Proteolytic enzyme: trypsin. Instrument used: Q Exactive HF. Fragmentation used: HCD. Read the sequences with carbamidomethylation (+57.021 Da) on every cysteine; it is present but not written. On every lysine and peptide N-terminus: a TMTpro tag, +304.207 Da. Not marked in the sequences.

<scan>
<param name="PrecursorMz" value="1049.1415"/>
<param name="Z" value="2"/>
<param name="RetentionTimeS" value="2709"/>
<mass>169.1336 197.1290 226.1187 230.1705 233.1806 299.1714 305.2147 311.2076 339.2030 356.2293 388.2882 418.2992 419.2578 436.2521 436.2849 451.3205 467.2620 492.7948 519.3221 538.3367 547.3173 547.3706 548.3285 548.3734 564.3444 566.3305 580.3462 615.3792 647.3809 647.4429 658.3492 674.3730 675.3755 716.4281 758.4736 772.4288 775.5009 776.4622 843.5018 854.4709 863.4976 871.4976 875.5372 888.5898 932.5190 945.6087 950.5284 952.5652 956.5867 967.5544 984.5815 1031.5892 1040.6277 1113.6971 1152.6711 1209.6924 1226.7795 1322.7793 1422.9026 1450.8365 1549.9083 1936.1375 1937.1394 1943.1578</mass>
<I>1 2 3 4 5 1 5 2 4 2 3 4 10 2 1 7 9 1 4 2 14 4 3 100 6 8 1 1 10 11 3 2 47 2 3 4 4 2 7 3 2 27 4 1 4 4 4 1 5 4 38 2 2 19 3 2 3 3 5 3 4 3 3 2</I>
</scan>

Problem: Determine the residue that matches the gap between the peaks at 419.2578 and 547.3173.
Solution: The gap comes to 128.0595. The residue that fits is glutamine (Q), residue mass 128.0586.

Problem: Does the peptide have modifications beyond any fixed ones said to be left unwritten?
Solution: No, there is none to report.

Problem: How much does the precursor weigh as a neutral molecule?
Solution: Computed: 2096.268 Da. Method: (m/z − 1.00728) × 2.

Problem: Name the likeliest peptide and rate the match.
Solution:
* NQQPVLPAGLQVPK (near certain, 99%)

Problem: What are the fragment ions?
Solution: 548.3734 is y2, 675.3755 is b3, 984.5815 is b6, 871.4976 is b5, 1113.6971 is y8, 547.3173 is b2, 647.4429 is y3, 419.2578 is b1, 647.3809 is a3, 467.2620 is internal PAGLQ, 566.3305 is internal PAGLQV, 451.3205 is y1, 843.5018 is a5, 305.2147 is tag ion, 956.5867 is a6, 1422.9026 is y11, 967.5544 is b6-NH3, 772.4288 is b4, 945.6087 is y6, 1549.9083 is b12, 519.3221 is a2, 775.5009 is y4, 339.2030 is internal LPAG, 226.1187 is internal QP, 1226.7795 is y9, 1450.8365 is b11, 758.4736 is y4-NH3, 1152.6711 is b8, 1322.7793 is b10, 658.3492 is b3-NH3, 854.4709 is b5-NH3, 1209.6924 is b9, 197.1290 is internal PV, 1040.6277 is precursor-NH3++, 299.1714 is internal GLQ, 888.5898 is y5, 169.1336 is internal PV-CO

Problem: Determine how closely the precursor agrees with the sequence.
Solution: Computed m/z 1049.1374, giving +3.9 ppm error.

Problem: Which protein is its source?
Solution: Exosome complex component 10 (EXOSC10, Q01780), residues 137 to 150.

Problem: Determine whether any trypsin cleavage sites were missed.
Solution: None.

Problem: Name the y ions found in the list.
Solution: y1, y2, y3, y4, y5, y6, y8, y9 and y11.